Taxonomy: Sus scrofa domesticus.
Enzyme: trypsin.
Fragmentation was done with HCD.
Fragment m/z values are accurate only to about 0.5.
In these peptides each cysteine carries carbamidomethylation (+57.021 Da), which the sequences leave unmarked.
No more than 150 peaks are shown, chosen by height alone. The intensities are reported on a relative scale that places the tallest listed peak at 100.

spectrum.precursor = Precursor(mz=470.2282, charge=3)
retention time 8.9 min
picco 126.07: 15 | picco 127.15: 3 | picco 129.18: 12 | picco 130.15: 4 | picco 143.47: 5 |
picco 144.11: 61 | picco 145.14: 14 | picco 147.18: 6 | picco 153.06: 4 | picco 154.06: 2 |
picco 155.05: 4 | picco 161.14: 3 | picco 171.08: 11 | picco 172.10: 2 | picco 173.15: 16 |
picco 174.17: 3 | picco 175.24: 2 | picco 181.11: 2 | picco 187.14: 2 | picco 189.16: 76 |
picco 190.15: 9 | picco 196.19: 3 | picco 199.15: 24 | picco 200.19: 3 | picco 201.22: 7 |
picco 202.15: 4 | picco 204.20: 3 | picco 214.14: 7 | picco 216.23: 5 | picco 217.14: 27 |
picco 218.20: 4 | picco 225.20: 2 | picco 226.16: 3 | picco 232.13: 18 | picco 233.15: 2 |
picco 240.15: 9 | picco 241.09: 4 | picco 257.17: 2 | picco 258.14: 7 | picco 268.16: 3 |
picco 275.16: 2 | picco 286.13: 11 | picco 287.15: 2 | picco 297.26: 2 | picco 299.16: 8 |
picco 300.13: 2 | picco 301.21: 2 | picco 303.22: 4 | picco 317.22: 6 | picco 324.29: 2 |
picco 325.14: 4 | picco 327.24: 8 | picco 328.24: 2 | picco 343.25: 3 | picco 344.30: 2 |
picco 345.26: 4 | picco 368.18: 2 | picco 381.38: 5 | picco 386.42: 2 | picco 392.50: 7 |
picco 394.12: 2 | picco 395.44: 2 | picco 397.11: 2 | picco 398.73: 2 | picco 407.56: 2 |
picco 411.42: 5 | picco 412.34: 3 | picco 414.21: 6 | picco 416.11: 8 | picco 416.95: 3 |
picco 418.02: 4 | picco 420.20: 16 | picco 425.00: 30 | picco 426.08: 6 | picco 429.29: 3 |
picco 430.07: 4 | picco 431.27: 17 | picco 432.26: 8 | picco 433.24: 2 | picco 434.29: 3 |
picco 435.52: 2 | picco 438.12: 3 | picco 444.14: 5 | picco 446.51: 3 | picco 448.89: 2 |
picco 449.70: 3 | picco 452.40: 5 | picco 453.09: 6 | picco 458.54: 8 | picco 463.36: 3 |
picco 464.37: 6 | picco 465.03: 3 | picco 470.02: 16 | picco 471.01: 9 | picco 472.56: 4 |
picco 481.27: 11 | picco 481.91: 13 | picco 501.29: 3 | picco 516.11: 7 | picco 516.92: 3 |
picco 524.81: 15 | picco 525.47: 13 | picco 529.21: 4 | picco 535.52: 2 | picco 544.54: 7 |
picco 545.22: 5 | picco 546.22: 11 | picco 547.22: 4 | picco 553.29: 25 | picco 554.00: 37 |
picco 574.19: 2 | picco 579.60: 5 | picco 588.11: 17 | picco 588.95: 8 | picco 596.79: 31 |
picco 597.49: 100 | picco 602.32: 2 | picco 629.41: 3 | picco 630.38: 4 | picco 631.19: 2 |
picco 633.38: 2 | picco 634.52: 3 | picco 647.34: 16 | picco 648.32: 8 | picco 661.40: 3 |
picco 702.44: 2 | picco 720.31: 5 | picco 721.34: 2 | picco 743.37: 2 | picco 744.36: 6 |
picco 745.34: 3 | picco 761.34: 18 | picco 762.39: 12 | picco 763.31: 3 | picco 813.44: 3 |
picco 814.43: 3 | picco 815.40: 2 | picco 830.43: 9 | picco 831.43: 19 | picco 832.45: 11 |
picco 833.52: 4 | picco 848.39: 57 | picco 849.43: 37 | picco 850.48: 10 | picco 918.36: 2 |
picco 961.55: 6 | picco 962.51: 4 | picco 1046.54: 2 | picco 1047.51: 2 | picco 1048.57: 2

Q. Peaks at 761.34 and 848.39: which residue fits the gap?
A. Peak-to-peak difference 87.05; matches serine (S), residue mass 87.03.

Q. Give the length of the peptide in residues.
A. 13 residues in total.

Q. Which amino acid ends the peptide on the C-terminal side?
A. Lysine, i.e. K.

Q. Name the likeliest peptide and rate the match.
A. DTSGSISNTDRQK (almost certain, 99%)

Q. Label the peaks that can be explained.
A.
147.18 → y1+
275.16 → y2+
431.27 → y3+
546.22 → y4+
647.34 → y5+
761.34 → y6+
848.39 → y7+
425.00 → y7++
961.55 → y8+
481.27 → y8++
1048.57 → y9+
524.81 → y9++
553.29 → y10++
596.79 → y11++
217.14 → b2+
830.43 → y7-H2O+
831.43 → y7-NH3+
199.15 → b2-H2O+
286.13 → b3-H2O+
189.16 → a2+
420.20 → a5+
129.18 → y1-H2O+ or y2-H2O++
547.22 → y4+ isotope
832.45 → y7-NH3+ isotope
849.43 → y7+ isotope
962.51 → y8+ isotope